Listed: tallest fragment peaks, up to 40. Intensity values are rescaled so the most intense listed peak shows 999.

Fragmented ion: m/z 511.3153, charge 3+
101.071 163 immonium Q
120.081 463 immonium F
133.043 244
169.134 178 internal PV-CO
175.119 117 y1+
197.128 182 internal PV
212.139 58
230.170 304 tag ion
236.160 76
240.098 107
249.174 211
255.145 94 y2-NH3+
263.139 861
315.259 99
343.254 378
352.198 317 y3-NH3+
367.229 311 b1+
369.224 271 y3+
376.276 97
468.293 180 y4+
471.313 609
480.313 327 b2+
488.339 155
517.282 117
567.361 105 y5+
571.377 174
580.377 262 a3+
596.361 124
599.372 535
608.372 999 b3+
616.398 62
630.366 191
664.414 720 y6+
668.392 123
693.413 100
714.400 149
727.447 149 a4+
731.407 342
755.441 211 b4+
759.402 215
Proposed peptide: [+229.1629]-HLQFIPVVPPR [near certain, 99%]
Theoretical neutral mass: 1530.9238 Da
Precursor error: +0.2 ppm
Share of listed intensity explained: 52%
Bonds covered: 9 of 10
Protein match: Dystroglycan 1 (DAG1, Q14118)
Protein positions: 715-725
Species: Homo sapiens
Neutral mass: 1530.924 Da
Order taken from the database: none

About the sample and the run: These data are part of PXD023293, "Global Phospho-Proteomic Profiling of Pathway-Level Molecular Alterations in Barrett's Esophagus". Source species: Homo sapiens. Peptides were produced with trypsin as the protease. Acquisition was done on Q Exactive HF-X. Fragment peaks have been charge-reduced to 1+ wherever their charge could be determined.